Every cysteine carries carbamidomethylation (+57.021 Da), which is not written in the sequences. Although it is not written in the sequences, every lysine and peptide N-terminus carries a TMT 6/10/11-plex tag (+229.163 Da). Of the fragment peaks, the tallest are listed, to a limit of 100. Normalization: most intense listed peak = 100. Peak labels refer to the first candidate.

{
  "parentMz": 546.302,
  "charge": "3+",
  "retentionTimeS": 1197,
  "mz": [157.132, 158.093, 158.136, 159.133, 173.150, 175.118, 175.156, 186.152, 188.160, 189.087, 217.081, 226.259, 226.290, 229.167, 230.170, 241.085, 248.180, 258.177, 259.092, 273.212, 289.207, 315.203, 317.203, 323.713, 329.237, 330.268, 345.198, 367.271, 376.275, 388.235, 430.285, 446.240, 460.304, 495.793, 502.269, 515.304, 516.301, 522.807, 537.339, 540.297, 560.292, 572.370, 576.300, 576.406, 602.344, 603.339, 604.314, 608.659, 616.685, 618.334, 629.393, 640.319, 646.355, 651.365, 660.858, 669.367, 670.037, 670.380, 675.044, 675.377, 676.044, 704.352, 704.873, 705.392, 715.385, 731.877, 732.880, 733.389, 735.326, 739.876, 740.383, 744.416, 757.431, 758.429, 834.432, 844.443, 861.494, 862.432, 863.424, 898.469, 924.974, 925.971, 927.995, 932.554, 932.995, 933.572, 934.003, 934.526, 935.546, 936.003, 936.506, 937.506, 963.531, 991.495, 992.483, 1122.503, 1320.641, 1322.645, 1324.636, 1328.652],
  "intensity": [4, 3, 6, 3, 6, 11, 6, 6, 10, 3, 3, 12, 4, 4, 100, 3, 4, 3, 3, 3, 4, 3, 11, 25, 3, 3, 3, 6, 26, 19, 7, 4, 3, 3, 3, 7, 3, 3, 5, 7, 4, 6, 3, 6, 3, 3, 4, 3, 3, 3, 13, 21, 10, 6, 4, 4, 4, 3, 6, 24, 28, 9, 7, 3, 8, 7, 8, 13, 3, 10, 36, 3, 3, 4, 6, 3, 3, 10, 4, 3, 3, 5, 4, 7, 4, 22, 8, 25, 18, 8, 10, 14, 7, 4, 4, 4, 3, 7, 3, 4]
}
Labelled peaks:
mz,ion
376.275,y1
323.713,y4^2
388.235,y5^2
604.314,y9^2
660.858,y10^2
317.203,b1
430.285,b2
646.355,b4
733.389,b5
862.432,b6
258.177,y2-NH3^2
572.370,y3-NH3
629.393,y4-NH3
315.203,y4-NH3^2
758.429,y5-NH3
715.385,b5-H2O
289.207,a1
705.392,a5
540.297,precursor-H2O^3
230.170,whole tag
Best hit: SLDTSEEGGRK, very strong
Modifications: only the fixed ones
Molecular formula: C62[13C]8H119N17[15N]2O25
Calculated monoisotopic mass: 1635.8834 Da
Cleavages seen: 7 of 10
Protein match: Condensin complex subunit 3 (NCAPG, Q9BPX3)
Location: 411-421

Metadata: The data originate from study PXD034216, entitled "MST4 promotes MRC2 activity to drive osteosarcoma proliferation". Sample from Homo sapiens. Sample details: strain: SaOS-2; material: osteosarcoma cells; tmt mix: MST4 overexpression and empty vector control, three replicates each. Peptides were generated by digestion with trypsin. Instrument: Orbitrap Fusion, HCD.